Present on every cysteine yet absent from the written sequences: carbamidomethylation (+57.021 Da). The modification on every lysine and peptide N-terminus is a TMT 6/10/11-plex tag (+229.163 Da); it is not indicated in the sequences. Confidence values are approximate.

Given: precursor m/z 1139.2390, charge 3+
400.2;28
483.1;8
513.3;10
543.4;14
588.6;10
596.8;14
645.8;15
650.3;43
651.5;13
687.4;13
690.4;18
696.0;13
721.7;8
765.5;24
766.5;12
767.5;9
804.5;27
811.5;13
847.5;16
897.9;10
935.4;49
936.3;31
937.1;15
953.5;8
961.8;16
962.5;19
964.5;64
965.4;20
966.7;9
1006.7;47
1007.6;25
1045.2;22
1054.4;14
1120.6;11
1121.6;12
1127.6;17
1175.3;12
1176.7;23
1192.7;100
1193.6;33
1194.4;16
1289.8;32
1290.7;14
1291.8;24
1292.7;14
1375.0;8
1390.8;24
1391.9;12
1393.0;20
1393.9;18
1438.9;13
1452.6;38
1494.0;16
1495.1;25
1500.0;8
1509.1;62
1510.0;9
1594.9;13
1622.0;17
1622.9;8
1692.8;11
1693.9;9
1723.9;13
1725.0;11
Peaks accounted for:
400.2: y3
513.3: y4
543.4: b3
650.3: y5
651.5: y5 isotope
690.4: b4
765.5: y6
766.5: y6 isotope
804.5: b5
897.9: y16++
935.4: y8
936.3: y8 isotope
962.5: b15++
964.5: b6
965.4: b6 isotope
1006.7: y9
1007.6: y9 isotope
1120.6: y20++
1176.7: b8
1192.7: y10
1193.6: y10 isotope
1289.8: b9
1290.7: b9 isotope
1291.8: y11
1292.7: y11 isotope
1390.8: b10
1391.9: b10 isotope
1393.0: y12
1393.9: y12 isotope
1452.6: b24++
1494.0: y13 or y26++
1500.0: b25-H2O++
1509.1: b25++
1594.9: y14
1622.0: b12
1622.9: b12 isotope
1692.8: b13
1693.9: b13 isotope
1723.9: y15
1725.0: y15 isotope
Best hit: LSLFNCPDLTCAAETTTVWAGLDHLPQR - confident, 99%
Mods: only the fixed ones
Molecular formula: C147[13C]4H236N39[15N]O46S2
Calculated mass: 3414.6903 Da
Backbone bonds with an ion: 20 of 27
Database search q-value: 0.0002
Measured neutral mass: 3414.695 Da

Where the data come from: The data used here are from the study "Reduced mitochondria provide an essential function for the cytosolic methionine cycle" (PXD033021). Species: Paratrimastix pyriformis. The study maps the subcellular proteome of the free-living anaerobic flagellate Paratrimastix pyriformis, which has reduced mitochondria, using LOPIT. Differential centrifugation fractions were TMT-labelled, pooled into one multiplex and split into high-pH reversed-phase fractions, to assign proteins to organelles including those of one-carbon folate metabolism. Sample details: material: cells; tmt channels: differential centrifugation subcellular fractions (LOPIT). Digestion was done with trypsin. Instrument: Orbitrap Fusion (fragmentation by CID). The fragment scans are low resolution (about ±0.5 m/z).